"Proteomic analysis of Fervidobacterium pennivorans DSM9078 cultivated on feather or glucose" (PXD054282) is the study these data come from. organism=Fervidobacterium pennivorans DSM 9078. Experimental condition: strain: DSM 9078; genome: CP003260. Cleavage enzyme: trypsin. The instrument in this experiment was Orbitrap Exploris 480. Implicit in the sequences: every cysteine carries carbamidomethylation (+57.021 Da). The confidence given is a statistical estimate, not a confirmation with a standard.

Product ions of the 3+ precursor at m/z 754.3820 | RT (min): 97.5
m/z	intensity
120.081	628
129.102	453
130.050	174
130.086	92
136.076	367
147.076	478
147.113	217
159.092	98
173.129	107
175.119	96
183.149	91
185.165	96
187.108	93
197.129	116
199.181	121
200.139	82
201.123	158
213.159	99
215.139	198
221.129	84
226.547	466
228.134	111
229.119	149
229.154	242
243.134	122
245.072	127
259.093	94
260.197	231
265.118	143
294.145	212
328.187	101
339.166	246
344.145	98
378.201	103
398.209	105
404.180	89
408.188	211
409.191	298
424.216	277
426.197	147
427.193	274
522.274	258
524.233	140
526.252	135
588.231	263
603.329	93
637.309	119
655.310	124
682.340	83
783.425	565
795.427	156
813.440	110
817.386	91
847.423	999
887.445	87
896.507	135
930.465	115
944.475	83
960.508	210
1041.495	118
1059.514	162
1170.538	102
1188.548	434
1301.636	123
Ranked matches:
#1 EEIKAELMDEILPM[+15.9949]LDDIK: firm, 99%
Molecular formula: C98H165N21O35S2
Precursor error: +1.0 ppm
Cleavages seen: 10 of 18
Protein: Uncharacterized protein (Ferpe_1916, H9UEM2)
Protein's organism: Fervidobacterium pennivorans
Precursor neutral mass: 2260.124 Da
Order taken from the database: I3-L7, P13-M14, L15-D17
Peak annotations: 147.113 -> y1+, 260.197 -> y2+, 603.329 -> y5+, 847.423 -> y7+, 424.216 -> y7++, 960.508 -> y8+, 259.093 -> b2+, 813.440 -> b7+, 944.475 -> b8+, 1059.514 -> b9+, 1188.548 -> b10+, 1301.636 -> b11+, 129.102 -> y1-H2O+, 130.086 -> y1-NH3+, 783.425 -> y7-CH4SO+, 896.507 -> y8-CH4SO+, 682.340 -> b6-H2O+, 795.427 -> b7-H2O+, 1041.495 -> b9-H2O+, 1170.538 -> b10-H2O+, 344.145 -> internal-LDD, 588.231 -> internal-PM[+15.9949]LDD